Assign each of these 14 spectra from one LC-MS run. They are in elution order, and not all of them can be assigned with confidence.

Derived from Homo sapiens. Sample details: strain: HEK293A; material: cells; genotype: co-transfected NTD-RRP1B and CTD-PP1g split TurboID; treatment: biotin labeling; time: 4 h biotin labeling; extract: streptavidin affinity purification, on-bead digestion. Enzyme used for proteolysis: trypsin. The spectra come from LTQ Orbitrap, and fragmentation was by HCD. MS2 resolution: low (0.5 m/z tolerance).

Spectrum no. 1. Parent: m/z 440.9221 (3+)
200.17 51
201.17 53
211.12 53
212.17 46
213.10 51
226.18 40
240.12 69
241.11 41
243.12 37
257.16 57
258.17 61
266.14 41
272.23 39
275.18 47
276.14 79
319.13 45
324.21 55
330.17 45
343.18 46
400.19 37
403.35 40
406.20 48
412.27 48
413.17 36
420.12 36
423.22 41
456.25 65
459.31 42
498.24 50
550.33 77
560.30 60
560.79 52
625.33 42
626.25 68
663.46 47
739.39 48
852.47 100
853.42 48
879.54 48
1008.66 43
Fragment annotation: y2-H2O at 257.16, b5++ at 272.23, y2 at 275.18, y3 at 403.35, y4 at 550.33, y5 at 663.46, y7 at 879.54, y8 at 1008.66
Leading candidate: LAQETDIFKKK (fairly high, 85%) / another sequence or form (very low, 15%)
Modified residues: none
Molecular formula: C60H101N15O18
Precursor mass error: -0.3 ppm
Share of listed intensity explained: 20%
Neutral mass: 1319.744 Da

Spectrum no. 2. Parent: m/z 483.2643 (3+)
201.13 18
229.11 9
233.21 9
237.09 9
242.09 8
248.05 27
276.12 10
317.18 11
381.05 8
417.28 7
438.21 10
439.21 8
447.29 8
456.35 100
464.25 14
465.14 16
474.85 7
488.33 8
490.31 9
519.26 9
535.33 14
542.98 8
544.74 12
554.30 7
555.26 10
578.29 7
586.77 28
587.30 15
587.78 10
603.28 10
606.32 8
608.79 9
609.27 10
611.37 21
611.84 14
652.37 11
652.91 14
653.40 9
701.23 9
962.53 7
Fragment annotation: y2-NH3 at 229.11, y3 at 317.18, y4-NH3 at 447.29, b5-NH3 at 456.35, y4 at 464.25, y9++ at 488.33, y5 at 535.33, y10++ at 544.74, y6 at 606.32, y11++ at 609.27, b6-H2O at 611.37, y12++ at 652.37
Leading candidate: GSSQLRVNAAFAAR (high, 98%)
Modified residues: none
Molecular formula: C61H102N22O19
Precursor mass error: +1.3 ppm
Share of listed intensity explained: 42%
Neutral mass: 1446.771 Da

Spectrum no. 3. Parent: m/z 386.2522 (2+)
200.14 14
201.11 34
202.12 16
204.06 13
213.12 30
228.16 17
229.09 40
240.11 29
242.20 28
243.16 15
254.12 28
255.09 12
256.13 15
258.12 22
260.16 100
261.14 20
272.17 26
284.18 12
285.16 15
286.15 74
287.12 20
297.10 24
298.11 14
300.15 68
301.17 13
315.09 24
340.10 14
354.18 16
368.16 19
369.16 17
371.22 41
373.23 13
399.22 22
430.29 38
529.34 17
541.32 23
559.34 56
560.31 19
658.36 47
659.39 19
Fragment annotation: b2 at 213.12, y2-H2O at 242.20, y2 at 260.16, y3 at 373.23, b4 at 399.22, y4 at 430.29, y5-H2O at 541.32, y5 at 559.34, y5 13C at 560.31, y6 at 658.36, y6 13C at 659.39
Leading candidate: IVEGILK (fairly high, 90%)
Modified residues: none
Molecular formula: C36H66N8O10
Precursor mass error: -0.4 ppm
Share of listed intensity explained: 36%
Neutral mass: 770.490 Da

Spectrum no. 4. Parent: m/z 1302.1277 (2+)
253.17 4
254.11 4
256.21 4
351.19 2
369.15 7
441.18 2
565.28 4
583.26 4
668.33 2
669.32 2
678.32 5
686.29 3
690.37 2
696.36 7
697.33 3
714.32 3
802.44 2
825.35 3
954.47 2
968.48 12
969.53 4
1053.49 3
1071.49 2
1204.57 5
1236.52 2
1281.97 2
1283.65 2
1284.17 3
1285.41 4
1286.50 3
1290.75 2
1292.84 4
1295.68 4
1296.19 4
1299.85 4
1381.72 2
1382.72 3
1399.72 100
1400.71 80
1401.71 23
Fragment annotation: nothing assigned
Leading candidate: no reliable match
Neutral mass: 2602.241 Da

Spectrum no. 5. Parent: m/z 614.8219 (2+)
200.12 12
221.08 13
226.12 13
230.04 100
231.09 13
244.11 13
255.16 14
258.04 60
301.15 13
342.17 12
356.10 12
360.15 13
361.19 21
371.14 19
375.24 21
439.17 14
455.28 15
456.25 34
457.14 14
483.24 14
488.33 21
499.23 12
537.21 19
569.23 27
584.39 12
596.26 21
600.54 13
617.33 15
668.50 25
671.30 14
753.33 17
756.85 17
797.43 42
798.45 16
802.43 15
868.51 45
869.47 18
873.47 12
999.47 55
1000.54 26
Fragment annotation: b2 at 230.04, y2-NH3 at 255.16, y3-NH3 at 342.17, b3 at 361.19, y4-NH3 at 439.17, y4 at 456.25, y4 13C at 457.14, y5 at 569.23, y6 at 668.50, y7 at 797.43, y7 13C at 798.45, y8 at 868.51, y8 13C at 869.47, y9 at 999.47, y9 13C at 1000.54
Leading candidate: TQMAEVLPSPR (fairly high, 95%)
Modified residues: none
Molecular formula: C52H89N15O17S
Precursor mass error: +0.9 ppm
Share of listed intensity explained: 52%
Neutral mass: 1227.629 Da

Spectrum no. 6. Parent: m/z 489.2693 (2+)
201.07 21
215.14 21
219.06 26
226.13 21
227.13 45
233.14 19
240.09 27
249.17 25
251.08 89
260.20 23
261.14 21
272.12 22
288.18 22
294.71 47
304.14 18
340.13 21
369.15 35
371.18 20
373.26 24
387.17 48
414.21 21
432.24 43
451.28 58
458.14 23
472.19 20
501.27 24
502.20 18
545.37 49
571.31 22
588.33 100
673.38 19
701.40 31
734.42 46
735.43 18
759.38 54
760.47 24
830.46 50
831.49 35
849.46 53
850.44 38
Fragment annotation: b2-H2O at 201.07, b2 at 219.06, y4++ at 251.08, y2 at 260.20, y3 at 373.26, y4 at 501.27, y6 at 759.38, y6 13C at 760.47, y7 at 830.46
Leading candidate: FAEEQLLK (fairly high, 95%)
Modified residues: none
Molecular formula: C45H72N10O14
Precursor mass error: +1.1 ppm
Share of listed intensity explained: 25%
Neutral mass: 976.524 Da

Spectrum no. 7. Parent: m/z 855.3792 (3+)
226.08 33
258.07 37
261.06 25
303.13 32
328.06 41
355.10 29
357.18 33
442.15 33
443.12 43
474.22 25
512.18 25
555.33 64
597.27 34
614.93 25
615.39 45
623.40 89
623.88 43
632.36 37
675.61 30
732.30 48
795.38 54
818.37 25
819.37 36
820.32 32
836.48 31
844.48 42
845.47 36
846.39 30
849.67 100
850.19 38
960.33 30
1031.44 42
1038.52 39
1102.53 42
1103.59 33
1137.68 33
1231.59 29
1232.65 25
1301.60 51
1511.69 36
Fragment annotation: nothing assigned
Leading candidate: none found
Neutral mass: 2563.116 Da

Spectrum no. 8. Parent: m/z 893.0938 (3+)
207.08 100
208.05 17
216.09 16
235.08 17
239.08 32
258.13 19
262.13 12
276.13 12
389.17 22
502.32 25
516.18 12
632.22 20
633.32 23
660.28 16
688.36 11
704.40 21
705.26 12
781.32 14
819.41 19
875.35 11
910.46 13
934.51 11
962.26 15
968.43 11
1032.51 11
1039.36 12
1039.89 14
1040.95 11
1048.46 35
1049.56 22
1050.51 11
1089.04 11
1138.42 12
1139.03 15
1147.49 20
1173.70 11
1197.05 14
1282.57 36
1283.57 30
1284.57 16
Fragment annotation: nothing assigned
Leading candidate: no confident match
Neutral mass: 2676.260 Da

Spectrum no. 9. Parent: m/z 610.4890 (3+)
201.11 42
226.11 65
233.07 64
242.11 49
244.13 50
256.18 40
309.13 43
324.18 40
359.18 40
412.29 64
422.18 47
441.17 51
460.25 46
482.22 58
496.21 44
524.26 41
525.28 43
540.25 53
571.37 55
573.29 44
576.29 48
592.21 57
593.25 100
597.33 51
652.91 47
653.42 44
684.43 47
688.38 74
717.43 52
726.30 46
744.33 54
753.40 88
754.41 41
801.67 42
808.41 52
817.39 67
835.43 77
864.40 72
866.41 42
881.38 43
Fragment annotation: nothing assigned
Leading candidate: not identified
Neutral mass: 1828.445 Da

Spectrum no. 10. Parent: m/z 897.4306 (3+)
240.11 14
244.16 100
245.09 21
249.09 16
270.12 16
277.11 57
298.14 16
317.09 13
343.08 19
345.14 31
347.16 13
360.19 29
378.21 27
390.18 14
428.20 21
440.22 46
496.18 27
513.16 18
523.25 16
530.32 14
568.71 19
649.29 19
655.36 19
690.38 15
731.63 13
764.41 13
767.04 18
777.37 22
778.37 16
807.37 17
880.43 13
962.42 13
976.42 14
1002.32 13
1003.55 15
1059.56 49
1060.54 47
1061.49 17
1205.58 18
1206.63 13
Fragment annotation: nothing assigned
Leading candidate: unknown
Neutral mass: 2689.270 Da

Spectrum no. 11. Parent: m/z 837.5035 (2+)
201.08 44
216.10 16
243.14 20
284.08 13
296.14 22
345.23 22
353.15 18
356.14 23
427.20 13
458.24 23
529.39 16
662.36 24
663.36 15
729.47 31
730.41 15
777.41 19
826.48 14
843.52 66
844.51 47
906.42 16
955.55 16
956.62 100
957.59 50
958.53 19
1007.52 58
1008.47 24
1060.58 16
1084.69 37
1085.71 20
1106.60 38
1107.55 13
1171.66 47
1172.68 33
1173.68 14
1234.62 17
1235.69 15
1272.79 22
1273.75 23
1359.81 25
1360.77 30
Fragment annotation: nothing assigned
Leading candidate: not identified
Neutral mass: 1672.992 Da

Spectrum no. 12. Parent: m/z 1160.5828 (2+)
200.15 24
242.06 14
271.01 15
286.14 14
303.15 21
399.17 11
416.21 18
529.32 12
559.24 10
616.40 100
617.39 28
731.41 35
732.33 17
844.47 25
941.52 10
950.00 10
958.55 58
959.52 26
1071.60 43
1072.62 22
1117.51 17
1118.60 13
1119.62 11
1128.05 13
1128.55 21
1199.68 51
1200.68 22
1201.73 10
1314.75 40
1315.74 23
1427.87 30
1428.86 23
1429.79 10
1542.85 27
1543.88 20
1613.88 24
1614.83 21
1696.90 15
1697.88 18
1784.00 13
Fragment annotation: nothing assigned
Leading candidate: no reliable match
Neutral mass: 2319.151 Da

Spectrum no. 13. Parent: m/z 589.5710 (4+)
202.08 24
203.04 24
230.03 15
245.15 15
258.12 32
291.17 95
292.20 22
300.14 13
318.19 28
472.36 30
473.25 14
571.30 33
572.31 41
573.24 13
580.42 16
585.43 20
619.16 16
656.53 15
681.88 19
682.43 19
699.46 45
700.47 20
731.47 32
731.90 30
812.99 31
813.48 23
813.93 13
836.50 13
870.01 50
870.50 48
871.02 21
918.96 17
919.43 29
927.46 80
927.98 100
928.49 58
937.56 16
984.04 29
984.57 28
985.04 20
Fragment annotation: b2 at 203.04, b3-H2O at 300.14, b3 at 318.19, y4 at 472.36, y15+++ at 580.42, y5 at 585.43, y17+++ at 656.53, y12++ at 681.88, y6 at 699.46, y6 13C at 700.47, y13++ at 731.47, y14++ at 812.99, y7 at 836.50, y15++ at 870.01, y16++ at 927.98, y8 at 937.56, y17++ at 984.04
Leading candidate: MADALDNYVIRGVTHNIALLR (high, 99%)
Modified residues: none
Molecular formula: C103H171N31O30S
Precursor mass error: +0.9 ppm
Share of listed intensity explained: 41%
Neutral mass: 2354.255 Da

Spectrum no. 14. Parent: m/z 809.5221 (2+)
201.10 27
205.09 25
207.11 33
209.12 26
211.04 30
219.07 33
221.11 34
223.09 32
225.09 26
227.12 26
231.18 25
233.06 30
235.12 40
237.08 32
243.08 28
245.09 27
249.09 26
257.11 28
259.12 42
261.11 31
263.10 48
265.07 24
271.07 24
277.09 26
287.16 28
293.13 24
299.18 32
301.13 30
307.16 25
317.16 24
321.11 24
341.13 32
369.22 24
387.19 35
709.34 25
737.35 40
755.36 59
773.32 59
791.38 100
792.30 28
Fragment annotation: nothing assigned
Leading candidate: none found
Neutral mass: 1617.030 Da